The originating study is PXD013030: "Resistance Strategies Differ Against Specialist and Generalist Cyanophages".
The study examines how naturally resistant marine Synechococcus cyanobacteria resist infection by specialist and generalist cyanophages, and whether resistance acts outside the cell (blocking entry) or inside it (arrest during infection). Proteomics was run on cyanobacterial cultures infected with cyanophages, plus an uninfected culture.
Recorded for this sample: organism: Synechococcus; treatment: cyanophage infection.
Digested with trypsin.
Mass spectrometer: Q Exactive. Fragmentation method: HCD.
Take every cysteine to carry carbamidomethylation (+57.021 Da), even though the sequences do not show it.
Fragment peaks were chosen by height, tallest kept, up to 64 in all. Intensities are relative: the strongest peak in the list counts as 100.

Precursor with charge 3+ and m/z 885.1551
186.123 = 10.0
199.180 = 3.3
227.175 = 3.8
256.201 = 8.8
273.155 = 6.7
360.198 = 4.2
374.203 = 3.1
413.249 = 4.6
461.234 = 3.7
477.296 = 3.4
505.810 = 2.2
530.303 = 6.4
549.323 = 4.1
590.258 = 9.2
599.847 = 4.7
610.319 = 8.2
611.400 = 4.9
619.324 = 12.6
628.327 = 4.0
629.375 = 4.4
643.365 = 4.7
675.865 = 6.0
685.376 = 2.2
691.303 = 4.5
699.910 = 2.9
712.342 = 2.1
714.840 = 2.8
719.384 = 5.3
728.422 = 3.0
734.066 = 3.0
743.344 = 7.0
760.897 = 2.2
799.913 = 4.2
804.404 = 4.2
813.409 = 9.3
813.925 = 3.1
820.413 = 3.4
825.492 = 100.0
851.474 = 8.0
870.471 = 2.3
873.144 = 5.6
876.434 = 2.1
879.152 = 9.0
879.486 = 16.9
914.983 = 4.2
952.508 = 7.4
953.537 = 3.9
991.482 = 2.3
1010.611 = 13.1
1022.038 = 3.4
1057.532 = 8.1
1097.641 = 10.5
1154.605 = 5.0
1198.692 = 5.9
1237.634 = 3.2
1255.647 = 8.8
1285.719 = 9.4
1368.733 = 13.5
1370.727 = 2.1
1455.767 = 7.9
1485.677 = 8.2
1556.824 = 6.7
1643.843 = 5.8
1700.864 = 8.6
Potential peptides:
  LLVERPEDTTTLSTSGKPVVAVGQR 0.99
Modified residues: none
Chemical formula: C114H197N33O39
Error: -0.4 ppm
Explained intensity: 74%
Observed mass: 2652.443 Da
Residues the ladder does not order: V3-R5, P6-D8, P18-V19, A21-V22, G23-R25
Fragment matches: 825.492: y8; 879.486: prec-NH3(3+); 1368.733: b12; 1010.611: y10; 619.324: b11-H2O(2+); 1097.641: y11; 186.123: internal GK; 1285.719: y13; 879.152: prec-H2O(3+); 1255.647: b11; 1700.864: b16; 851.474: y17(2+); 1455.767: b13; 952.508: b8; 273.155: internal SGK; 1556.824: b14; 530.303: y5; 675.865: b12-H2O(2+); 1198.692: y12; 1643.843: b15; 719.384: b13-H2O(2+); 1154.605: b10; 599.847: y12(2+); 643.365: y13(2+); 413.249: y8(2+); 629.375: y6; 360.198: y3; 914.983: b17(2+); 549.323: y11(2+); 628.327: b11(2+); 227.175: b2; 477.296: y9(2+); 1022.038: y20(2+); 199.180: a2; 1237.634: b11-H2O; 374.203: internal TSGK; 699.910: y14(2+); 505.810: y10(2+)